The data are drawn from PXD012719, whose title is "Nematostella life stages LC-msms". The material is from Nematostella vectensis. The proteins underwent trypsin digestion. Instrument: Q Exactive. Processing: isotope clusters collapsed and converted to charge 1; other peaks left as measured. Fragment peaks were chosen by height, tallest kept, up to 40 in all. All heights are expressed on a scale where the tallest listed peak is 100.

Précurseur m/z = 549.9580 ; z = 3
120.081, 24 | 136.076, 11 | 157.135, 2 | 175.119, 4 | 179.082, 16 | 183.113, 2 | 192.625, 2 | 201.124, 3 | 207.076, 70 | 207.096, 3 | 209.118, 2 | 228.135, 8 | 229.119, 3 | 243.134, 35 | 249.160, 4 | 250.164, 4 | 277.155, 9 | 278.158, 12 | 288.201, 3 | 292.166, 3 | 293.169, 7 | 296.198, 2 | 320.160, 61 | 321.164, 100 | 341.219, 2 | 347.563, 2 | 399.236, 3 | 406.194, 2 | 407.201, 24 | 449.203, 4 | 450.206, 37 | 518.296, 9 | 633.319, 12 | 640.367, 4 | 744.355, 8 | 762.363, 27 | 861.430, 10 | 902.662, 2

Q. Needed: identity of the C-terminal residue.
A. Arginine (R)

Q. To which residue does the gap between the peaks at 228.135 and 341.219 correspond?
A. Gap: 113.084 | Match: leucine or isoleucine (L/I) | Residue mass: 113.084

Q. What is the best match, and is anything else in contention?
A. LNIVEAFVEDTELR
Est. probability: 99%

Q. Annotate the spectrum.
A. y1 = 175.12, y2 = 288.20, y4 = 518.30, y5 = 633.32, y6 = 762.36, y7 = 861.43, b2 = 228.14, b3 = 341.22, b6 = 640.37, y3-H2O = 399.24, y6-H2O = 744.36, imm. F = 120.08

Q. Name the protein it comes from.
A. DNA mismatch repair protein MSH2 (NEMVEDRAFT_v1g188431, A7SD83), residues 218 to 231.